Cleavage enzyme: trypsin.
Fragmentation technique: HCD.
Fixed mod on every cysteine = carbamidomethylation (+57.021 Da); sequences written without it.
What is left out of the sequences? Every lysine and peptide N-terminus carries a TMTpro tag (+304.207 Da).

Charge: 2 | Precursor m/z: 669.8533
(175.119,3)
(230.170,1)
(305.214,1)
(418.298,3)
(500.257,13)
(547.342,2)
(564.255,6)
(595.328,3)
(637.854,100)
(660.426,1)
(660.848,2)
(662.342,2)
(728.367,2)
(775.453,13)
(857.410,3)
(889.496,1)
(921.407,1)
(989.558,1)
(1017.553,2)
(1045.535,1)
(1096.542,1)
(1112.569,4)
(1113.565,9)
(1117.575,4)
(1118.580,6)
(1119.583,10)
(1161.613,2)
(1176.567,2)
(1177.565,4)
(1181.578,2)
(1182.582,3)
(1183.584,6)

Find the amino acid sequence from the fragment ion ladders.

The precursor's neutral mass is 1337.692 Da, given m/z 669.8533 and charge 2+.

With water plus a proton (19.018) as the starting point, the y ladder from the C-terminus reads:
y1 175.119: +156.101 = R
y? 564.255: +389.136 = a gap (residues unknown)
y? 921.407: +357.152 = a gap (residues unknown)
Subtracting the last y ion from MH+: 417.29 = L/I with the terminal +304.21

Reading the b ions from the N-terminus, with a proton (1.007) as the start:
b1 418.298: +417.291 = L/I with the terminal +304.21
b2 547.342: +129.044 = E
b3 660.426: +113.084 = L/I
b4 775.453: +115.027 = D
b? 889.496: +114.043 = possibly N, or G + G
b? 1017.553: +128.057 = Q
The whole peptide (MH+ - H2O) lies 303.14 above the last b ion, matching a gap that fits M(+15.99) + R (order open)

Across the two ladders, b 1017.553 to the complement of y 175.119: 147.03 = M(+15.99)

These singly charged ions give only part of the sequence: LELD[gap 114.043]QM(ox)R. Mass does not tell L from I, so L stands for either.

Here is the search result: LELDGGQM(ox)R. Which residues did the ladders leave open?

Gap 114.043 -> GG (114.043)
The whole peptide comes to 1337.693 Da, against 1337.692 measured.

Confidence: secure, 99%
Peak labels: [(175.119, "y1"), (564.255, "y5"), (921.407, "y8"), (418.298, "b1"), (547.342, "b2"), (660.426, "b3"), (775.453, "b4"), (889.496, "b6"), (1017.553, "b7"), (500.257, "y5-CH4SO"), (728.367, "y7-CH4SO"), (857.410, "y8-CH4SO"), (989.558, "a7"), (637.854, "precursor-CH4SO 2+"), (660.848, "precursor-H2O 2+"), (305.214, "cleaved tag")]